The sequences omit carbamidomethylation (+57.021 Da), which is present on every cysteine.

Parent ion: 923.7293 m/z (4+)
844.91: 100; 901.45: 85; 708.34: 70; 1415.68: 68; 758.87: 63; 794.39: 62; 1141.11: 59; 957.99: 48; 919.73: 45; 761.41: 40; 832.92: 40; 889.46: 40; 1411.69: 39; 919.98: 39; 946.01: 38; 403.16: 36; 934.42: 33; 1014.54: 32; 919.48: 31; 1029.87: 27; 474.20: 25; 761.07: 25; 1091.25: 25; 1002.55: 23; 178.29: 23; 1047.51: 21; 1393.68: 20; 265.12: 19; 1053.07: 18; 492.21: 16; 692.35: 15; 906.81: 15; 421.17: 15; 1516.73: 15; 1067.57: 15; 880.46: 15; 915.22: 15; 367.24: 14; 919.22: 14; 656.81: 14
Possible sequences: {"EYQAIEQLAEHVPGVLLLTATPE[Methyl]QLGMESHFAR": "weak, 40%"}
Annotated peaks:
y15²⁺: 844.91
y16²⁺: 901.45
y12²⁺: 708.34
y12: 1415.68
y13²⁺: 758.87
y14²⁺: 794.39
y21²⁺: 1141.11
y17²⁺: 957.99
p-NH3⁴⁺+i: 919.73
y21³⁺+i: 761.41
b15²⁺: 832.92
b16²⁺: 889.46
b12: 1411.69
p-NH3⁴⁺+2i: 919.98
b17²⁺: 946.01
b3-H2O: 403.16
y8: 934.42
y18²⁺: 1014.54
p-NH3⁴⁺: 919.48
y28³⁺: 1029.87
b4-H2O: 474.20
y21³⁺: 761.07
y30³⁺: 1091.25
b18²⁺: 1002.55
y9: 1047.51
b12-H2O: 1393.68
a2: 265.12
b19²⁺: 1053.07
b4: 492.21
b3: 421.17
y13: 1516.73
y29³⁺: 1067.57
b16-H2O²⁺: 880.46
internal-PGVL: 367.24
p-H2O⁴⁺: 919.22
b11²⁺: 656.81

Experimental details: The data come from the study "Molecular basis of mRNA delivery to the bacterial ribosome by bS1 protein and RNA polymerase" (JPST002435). Species: Escherichia coli. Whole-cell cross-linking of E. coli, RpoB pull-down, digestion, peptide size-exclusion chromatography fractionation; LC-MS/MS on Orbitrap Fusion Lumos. Sample conditions: fraction: peptide SEC fraction 6. The sample was digested using trypsin. Instrument and fragmentation method: Orbitrap Fusion Lumos, HCD.